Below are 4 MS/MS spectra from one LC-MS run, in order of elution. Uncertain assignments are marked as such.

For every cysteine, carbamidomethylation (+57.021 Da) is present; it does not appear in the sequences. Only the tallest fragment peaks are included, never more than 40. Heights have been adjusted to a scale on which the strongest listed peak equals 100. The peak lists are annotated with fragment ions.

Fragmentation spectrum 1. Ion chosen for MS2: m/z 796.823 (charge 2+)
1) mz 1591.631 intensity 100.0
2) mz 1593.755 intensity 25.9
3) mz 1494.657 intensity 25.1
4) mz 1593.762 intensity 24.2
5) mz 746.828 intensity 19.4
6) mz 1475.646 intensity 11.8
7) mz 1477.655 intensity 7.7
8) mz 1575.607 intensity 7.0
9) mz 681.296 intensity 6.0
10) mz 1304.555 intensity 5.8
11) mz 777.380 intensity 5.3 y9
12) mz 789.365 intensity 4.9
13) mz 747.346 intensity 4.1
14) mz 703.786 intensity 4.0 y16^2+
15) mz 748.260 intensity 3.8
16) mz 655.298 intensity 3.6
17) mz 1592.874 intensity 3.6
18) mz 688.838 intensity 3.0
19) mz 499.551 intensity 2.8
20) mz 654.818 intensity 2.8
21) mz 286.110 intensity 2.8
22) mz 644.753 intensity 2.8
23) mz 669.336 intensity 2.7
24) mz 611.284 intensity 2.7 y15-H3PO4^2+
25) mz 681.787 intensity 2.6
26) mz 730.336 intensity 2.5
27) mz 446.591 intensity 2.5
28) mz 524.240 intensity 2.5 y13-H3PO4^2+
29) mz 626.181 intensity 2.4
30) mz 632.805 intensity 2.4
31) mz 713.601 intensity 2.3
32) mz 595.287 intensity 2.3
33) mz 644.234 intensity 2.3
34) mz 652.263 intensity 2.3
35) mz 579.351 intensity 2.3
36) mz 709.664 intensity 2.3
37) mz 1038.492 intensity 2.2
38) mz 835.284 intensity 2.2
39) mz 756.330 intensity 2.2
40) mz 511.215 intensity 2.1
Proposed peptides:
* WSSSGS[+79.9663]GSGSGSGSLGR (toss-up, 45%)
* WSSSGSGS[+79.9663]GSGSGSLGR (long shot, 25%)
* WSSS[+79.9663]GSGSGSGSGSLGR (long shot, 5%)
* WSS[+79.9663]SGSGSGSGSGSLGR (long shot, 5%)
Source protein: Palmitoyltransferase ZDHHC18 (ZDHHC18, Q9NUE0); Residues: 48-64; Taxon: Homo sapiens

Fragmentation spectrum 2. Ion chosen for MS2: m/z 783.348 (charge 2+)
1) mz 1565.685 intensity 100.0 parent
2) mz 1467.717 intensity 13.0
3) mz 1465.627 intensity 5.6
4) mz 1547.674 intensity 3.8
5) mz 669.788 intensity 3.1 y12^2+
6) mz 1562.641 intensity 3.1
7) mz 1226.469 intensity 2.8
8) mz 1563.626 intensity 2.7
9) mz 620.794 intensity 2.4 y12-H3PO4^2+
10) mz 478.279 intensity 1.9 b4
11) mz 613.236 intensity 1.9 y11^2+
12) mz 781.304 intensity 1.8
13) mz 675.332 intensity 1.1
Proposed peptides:
* NIIHGSDSVES[+79.9663]AEK (long shot, 20%)
* NIIHGS[+79.9663]DSVESAEK (long shot, 20%)
* NIIHGSDS[+79.9663]VESAEK (long shot, 15%)

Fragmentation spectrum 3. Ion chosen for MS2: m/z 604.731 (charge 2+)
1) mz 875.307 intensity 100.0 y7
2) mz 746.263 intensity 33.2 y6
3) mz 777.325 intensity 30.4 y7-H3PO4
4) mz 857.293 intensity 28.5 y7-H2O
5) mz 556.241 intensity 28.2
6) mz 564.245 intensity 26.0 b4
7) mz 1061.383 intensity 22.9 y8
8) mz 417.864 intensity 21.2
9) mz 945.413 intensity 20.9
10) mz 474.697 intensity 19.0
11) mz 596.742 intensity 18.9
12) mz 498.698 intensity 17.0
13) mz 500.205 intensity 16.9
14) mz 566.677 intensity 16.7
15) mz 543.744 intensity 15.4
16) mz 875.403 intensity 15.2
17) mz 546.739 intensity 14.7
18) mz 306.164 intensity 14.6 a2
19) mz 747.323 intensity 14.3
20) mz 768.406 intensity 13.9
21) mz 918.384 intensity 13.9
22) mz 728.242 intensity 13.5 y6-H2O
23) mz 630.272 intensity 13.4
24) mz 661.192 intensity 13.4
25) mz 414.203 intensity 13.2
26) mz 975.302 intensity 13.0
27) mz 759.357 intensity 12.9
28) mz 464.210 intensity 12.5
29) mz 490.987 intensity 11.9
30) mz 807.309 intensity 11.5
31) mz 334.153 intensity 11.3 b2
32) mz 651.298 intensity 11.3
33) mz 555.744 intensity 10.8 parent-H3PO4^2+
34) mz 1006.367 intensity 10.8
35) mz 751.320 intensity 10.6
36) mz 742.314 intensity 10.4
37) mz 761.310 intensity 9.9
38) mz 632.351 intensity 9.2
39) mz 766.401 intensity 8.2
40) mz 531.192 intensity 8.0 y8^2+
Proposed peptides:
* FWETDESS[+79.9663]K (toss-up, 50%)
* FWETDES[+79.9663]SK (toss-up, 45%)
Source protein: Pumilio homolog 1 (PUM1, Q14671); Residues: 152-160; Taxon: Homo sapiens

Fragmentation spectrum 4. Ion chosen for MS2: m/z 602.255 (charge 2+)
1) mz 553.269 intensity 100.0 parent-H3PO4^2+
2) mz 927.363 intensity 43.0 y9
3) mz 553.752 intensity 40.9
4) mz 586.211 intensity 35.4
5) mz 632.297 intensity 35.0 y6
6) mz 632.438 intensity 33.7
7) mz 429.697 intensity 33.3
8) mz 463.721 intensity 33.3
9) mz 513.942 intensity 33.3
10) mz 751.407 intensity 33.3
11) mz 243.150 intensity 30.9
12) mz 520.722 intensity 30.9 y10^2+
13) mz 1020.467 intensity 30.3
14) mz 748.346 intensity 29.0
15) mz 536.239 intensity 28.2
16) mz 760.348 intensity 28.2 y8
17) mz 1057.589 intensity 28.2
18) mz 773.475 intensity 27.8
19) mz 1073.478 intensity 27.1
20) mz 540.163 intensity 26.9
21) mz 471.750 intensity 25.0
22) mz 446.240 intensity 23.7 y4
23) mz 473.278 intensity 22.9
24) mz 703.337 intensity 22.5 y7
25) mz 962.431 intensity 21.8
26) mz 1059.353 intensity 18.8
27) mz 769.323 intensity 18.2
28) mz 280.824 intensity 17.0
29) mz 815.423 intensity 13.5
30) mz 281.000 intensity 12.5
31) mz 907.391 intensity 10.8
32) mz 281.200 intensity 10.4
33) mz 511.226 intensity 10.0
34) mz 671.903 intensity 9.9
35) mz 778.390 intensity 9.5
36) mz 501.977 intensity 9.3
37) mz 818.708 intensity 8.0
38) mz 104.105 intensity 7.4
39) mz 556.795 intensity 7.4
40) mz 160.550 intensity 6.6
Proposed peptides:
* YLS[+79.9663]GADAGVDR (near certain, 99%)
Mods: phosphorylation on S3; Source protein: BUD13 homolog (BUD13, Q9BRD0); Residues: 16-26; Taxon: Homo sapiens

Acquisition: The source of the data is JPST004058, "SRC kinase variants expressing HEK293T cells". Species: Homo sapiens. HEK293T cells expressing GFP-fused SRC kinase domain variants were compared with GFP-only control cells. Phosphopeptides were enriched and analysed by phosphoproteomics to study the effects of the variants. Conditions of this sample: strain: HEK293T; material: cell lysate; extract: TiO2 phosphopeptide enrichment; genotype: GFP only (control). The enzyme used for digestion was trypsin.